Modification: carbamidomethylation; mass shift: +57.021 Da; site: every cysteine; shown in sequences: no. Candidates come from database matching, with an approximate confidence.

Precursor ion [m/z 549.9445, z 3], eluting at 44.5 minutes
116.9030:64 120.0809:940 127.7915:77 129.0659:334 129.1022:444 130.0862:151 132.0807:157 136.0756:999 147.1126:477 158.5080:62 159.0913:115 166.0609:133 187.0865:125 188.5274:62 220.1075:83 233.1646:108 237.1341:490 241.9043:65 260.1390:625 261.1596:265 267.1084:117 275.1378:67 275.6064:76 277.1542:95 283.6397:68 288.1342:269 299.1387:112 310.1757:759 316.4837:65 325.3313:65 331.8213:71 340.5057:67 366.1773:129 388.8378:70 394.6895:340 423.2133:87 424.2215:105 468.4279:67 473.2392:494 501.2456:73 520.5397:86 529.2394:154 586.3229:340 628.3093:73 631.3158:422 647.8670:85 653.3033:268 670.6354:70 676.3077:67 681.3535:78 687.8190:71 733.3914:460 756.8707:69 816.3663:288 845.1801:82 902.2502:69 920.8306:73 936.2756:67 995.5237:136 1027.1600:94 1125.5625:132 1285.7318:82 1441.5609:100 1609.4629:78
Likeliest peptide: TWVHEYVFLYYK
Confidence: 0.99
Theoretical neutral mass: 1646.8133 Da | Backbone bonds with an ion: 9 of 11 | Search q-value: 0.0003 | Precursor neutral mass: 1646.812 Da
Matched peaks: 147.1126 (y1) | 310.1757 (y2) | 473.2392 (y3) | 586.3229 (y4) | 733.3914 (y5) | 995.5237 (y7) | 631.3158 (y9 2+) | 288.1342 (b2) | 653.3033 (b5) | 816.3663 (b6) | 129.1022 (y1-H2O) | 130.0862 (y1-NH3) | 260.1390 (a2) | 233.1646 (int FL-CO) | 237.1341 (int VH) | 261.1596 (int FL) | 267.1084 (int HE) | 277.1542 (int LY) | 366.1773 (int VHE) | 423.2133 (int WVH) | 424.2215 (int FLY) | 529.2394 (int VHEY) | 120.0809 (Imm-F) | 136.0756 (Imm-Y) | 159.0913 (Imm-W)

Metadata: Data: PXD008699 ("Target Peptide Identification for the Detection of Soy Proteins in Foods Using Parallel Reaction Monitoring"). Origin (species): Glycine max. The sample: material: seed (soy ingredient); extract: Tris-HCl urea DTT PVPP buffer, tryptic digest. For digestion, trypsin was used. Recorded with HCD fragmentation (instrument: Q Exactive).